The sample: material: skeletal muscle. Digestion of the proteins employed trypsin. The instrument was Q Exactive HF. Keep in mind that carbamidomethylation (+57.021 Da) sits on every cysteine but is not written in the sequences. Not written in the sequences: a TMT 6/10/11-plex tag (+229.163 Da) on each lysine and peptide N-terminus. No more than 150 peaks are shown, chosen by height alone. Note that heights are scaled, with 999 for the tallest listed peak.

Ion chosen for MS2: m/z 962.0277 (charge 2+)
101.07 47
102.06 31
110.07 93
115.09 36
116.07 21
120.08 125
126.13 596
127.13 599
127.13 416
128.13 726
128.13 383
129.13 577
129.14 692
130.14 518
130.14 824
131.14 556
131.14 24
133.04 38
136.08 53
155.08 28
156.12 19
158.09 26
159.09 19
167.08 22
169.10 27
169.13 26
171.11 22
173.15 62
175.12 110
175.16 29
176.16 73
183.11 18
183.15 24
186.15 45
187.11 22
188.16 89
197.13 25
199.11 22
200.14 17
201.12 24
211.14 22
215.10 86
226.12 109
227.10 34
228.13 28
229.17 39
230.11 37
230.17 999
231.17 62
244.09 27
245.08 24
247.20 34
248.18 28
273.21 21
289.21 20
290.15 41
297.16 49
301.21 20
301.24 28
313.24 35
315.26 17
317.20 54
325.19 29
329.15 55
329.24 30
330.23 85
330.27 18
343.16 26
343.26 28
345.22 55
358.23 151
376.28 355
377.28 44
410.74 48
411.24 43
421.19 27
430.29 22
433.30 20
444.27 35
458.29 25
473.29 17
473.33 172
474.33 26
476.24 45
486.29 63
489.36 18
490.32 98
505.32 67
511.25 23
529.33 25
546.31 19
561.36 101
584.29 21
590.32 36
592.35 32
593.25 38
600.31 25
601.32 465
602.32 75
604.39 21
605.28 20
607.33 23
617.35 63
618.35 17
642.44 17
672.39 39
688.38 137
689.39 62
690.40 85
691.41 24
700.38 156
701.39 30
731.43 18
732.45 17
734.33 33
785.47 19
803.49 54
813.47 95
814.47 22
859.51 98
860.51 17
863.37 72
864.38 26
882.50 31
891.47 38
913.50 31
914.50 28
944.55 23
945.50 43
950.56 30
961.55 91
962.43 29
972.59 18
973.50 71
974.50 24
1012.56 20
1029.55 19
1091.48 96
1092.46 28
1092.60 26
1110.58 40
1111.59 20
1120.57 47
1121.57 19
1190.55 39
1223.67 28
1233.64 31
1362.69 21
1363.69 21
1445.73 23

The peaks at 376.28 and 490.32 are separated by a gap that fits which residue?
Subtraction gives 114.04, which matches the residue mass of asparagine (N) (114.04).

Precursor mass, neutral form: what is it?
It comes to 1922.041 Da, via (m/z − 1.00728) × 2.

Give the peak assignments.
376.28: y1
490.32: y2
561.36: y3
690.40: y4
803.49: y5
950.56: y6
1110.58: y7
1223.67: y8
358.23: b1
486.29: b2
601.32: b3
700.38: b4
813.47: b5
973.50: b6
1120.57: b7
1233.64: b8
1362.69: b9
473.29: y2-NH3
672.39: y4-H2O
785.47: y5-H2O
584.29: b3-NH3
330.23: a1
458.29: a2
945.50: a6
343.16: int. QDV
421.19: int. LCF
101.07: imm Q
102.06: imm E
120.08: imm F
133.04: imm C(cam)
230.17: intact tag
126.13: reporter ion
127.13: reporter ion
127.13: reporter ion
128.13: reporter ion
128.13: reporter ion
129.13: reporter ion
129.14: reporter ion
130.14: reporter ion
130.14: reporter ion
131.14: reporter ion
131.14: reporter ion
231.17: intact tag 13C
377.28: y1 13C
602.32: b3 13C
701.39: b4 13C
814.47: b5 13C
974.50: b6 13C
1111.59: y7 13C
1121.57: b7 13C
1363.69: b9 13C

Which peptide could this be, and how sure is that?
1) QQDVLCFLEANK (0.99)

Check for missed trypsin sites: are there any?
Zero missed sites.